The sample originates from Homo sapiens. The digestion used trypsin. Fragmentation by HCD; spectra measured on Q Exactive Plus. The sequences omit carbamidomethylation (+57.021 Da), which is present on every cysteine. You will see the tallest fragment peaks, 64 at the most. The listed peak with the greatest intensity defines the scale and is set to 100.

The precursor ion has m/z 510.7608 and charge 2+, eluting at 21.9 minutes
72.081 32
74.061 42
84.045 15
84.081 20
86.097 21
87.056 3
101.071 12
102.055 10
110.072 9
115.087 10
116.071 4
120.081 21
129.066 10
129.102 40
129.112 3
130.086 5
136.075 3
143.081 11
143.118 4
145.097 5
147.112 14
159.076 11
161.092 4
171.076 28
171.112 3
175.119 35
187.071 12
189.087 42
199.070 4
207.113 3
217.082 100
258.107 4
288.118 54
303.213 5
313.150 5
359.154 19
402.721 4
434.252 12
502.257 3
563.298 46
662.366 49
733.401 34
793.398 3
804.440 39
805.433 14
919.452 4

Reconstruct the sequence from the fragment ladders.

From precursor m/z 510.7608 and charge 2+, the neutral mass comes to 1019.507 Da.

Reading from the C-terminal end, the y series starts at water plus a proton (19.018):
y1 175.119: +156.101 = R
y2 303.213: +128.094 = K
y3 434.252: +131.039 = M
y4 563.298: +129.046 = E
y5 662.366: +99.068 = V
y6 733.401: +71.035 = A
y7 804.440: +71.039 = A
y8 919.452: +115.012 = D
Beyond the last y ion, up to the whole peptide (MH+): 101.06 = T

Reading from the N-terminal end, the b series starts at a proton (1.007):
b2 217.082: +216.075 = a gap consistent with D + T, or E + S
b3 288.118: +71.036 = A
b4 359.154: +71.036 = A

Calculated mass 1019.507 Da; matched peptide TDAAVEMKR.

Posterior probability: 99%
Fragment matches: immonium V 72.081, a1 74.061, immonium E-H2O 84.045, immonium K-NH3 84.081, immonium E 102.055, int AA-CO 115.087, immonium R 129.112, int AA 143.081, int AV-CO 143.118, int DA-CO 159.076, int AV 171.112, y1 175.119, int DA 187.071, a2 189.087, b2-H2O 199.070, b2 217.082, int DAA 258.107, b3 288.118, y2 303.213, b4 359.154, y7(2+) 402.721, y3 434.252, y4 563.298, y5 662.366, y6 733.401, y7 804.440, y8 919.452